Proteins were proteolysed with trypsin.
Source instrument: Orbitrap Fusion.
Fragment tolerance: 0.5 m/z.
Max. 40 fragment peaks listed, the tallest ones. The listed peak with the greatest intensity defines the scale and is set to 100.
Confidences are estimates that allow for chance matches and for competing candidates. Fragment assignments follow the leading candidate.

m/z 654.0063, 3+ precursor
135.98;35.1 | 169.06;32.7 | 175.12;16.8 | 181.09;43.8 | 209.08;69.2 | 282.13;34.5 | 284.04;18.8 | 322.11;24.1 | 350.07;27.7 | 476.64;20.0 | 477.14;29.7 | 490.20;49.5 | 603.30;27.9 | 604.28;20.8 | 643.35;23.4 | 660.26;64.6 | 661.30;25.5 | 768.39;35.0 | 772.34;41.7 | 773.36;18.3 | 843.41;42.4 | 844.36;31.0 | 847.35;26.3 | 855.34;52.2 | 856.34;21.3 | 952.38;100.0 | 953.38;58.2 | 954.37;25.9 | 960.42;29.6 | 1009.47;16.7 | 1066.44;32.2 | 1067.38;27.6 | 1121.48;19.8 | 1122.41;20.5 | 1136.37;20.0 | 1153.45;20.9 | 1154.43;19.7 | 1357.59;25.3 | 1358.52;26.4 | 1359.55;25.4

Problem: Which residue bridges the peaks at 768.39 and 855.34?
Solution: A residue mass of 87.03, that of serine (S), matches the observed gap of 86.95.

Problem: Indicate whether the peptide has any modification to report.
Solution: No modification to report.

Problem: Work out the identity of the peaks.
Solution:
ion	m/z
y1	175.12
y6	768.39
y7	855.34
y8	952.38
y8++	477.14
y9	1066.44
y10	1153.45
y12	1357.59
b2	209.08
b5	490.20
b6	603.30
b7	660.26
a2	181.09
imm Y	135.98
b7 isotope	661.30
y7 isotope	856.34
y8 isotope	953.38
y9 isotope	1067.38
y12 isotope	1358.52

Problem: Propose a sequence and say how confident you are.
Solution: HAPAILGFSNPSTNSYKR, probability 99%

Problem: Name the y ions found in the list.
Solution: y1, y6, y7, y8, y9, y10 and y12.

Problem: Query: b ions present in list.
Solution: b2, b5, b6 and b7.

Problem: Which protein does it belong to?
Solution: Glutamine synthetase (Tery_3834, Q10XZ7), residues 307 to 324; number of other genes with the same peptide: 1.